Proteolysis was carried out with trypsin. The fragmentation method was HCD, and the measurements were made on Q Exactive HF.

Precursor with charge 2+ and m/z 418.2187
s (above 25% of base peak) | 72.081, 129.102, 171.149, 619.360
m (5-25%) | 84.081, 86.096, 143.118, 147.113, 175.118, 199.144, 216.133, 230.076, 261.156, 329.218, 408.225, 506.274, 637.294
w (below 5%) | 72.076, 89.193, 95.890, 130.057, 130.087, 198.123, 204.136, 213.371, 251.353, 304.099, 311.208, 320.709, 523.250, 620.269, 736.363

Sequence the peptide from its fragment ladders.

Charge 2+ and m/z 418.2187 put the neutral mass of the precursor at 834.423 Da.

Beginning at water plus a proton (19.018), read the y ions from the C-terminus:
y1 147.113: +128.095 = K
y2 204.136: +57.023 = G
y3 261.156: +57.020 = G
y4 408.225: +147.069 = F
y5 523.250: +115.025 = D
y6 637.294: +114.044 = N
y7 736.363: +99.069 = V
The whole peptide (MH+) lies 99.07 above the last y ion, matching V

The peptide VVNDFGGK is the match, with a theoretical mass of 834.424 Da.

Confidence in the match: confident, 99%
Peak assignments: 72.081 is imm V; 84.081 is imm K-NH3; 129.102 is y1-H2O; 130.087 is y1-NH3; 147.113 is y1; 171.149 is a2; 199.144 is b2; 204.136 is y2; 230.076 is internal ND; 261.156 is y3; 408.225 is y4; 523.250 is y5; 620.269 is y6-NH3; 637.294 is y6; 736.363 is y7